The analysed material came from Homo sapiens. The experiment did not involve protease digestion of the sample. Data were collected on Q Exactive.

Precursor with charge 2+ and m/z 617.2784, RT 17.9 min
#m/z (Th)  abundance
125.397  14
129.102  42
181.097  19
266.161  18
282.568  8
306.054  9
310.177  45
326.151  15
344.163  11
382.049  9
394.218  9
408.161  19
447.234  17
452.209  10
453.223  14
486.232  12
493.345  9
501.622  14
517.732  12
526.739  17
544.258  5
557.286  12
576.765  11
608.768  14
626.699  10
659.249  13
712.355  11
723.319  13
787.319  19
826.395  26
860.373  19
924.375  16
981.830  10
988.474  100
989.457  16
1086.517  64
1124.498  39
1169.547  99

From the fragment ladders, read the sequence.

Precursor m/z 617.2784, charge 2+, neutral mass 1232.542 Da.

y-ion ladder, read starting at the C-terminus, from H2O plus a proton (19.018):
y2 310.177: +291.159 = perhaps K + Y (order unknown)
y3 447.234: +137.057 = H
y5 712.355: +265.121 = perhaps H + Q (order unknown)
y6 826.395: +114.040 = N
y7 989.457: +163.062 = Y
y8 1086.517: +97.060 = P
Between the last y ion and the whole peptide (MH+): 147.03 = M(+15.99)

The b ions, taken from the N-terminus, build up from a proton (1.007):
b 408.161: +407.154 = an open gap
b 659.249: +251.088 = perhaps H + N (order unknown)
b 787.319: +128.070 = Q
b 924.375: +137.056 = H
Step from the last b ion to MH+ less water: 291.16 = perhaps K + Y (order unknown)

Joining the ladders at b 659.249 and y 712.355: 137.05 = H

Reading, N- to C-terminus: M(ox)PYNHQH[291.159] (unresolved stretches are given as masses).

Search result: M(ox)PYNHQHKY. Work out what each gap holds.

- KY: calculated 291.158, observed 291.159
Its calculated mass is 1232.540 Da, and the precursor gives 1232.542.

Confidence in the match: 99%
What each peak is:
b2-64 181.097
y2 310.177
b3-64 344.163
int. QHK 394.218
b3 408.161
y3 447.234
b8-18^2 517.732
b8^2 526.739
y4-18 557.286
parent-17^2 608.768
b5 659.249
y5 712.355
b6-64 723.319
b6 787.319
y6 826.395
b7-64 860.373
b7 924.375
b8-64 988.474
y7 989.457
y8 1086.517